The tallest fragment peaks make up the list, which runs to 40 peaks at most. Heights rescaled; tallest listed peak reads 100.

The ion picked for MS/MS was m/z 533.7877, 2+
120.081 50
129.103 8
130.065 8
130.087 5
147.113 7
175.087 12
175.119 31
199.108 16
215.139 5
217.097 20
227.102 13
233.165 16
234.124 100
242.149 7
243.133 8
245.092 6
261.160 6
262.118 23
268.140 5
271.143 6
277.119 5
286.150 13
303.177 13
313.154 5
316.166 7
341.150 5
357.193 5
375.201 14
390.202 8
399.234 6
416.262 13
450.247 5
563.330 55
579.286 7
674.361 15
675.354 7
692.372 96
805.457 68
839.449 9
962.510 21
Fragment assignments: y1 +R 175.12 | y2 +Q 303.18 | y3 +L 416.26 | y4 +F 563.33 | y5 +E 692.37 | y6 +L 805.46 | b2 +NF 262.12 | b3 +L 375.20 | y2-NH3 286.15 | y3-NH3 399.23 | y5-H2O 674.36 | b2-NH3 245.09 | b3-H2O 357.19 | a2 234.12 | internal LE-CO 215.14 | internal FL-CO 233.17 | internal LQ 242.15 | internal LE 243.13 | internal FL 261.16 | internal EF 277.12 | internal FLE 390.20 | F immonium 120.08
Best candidate: NFLEFLQR (99%)
Mass error: +0.1 ppm; Share of listed intensity explained: 77%; Bond coverage: 6 of 7

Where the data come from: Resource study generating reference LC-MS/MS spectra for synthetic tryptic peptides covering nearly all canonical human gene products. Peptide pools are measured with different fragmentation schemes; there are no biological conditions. Recorded for this sample: run type: standard. Fragmentation was carried out by HCD. The peptides are synthetic standards.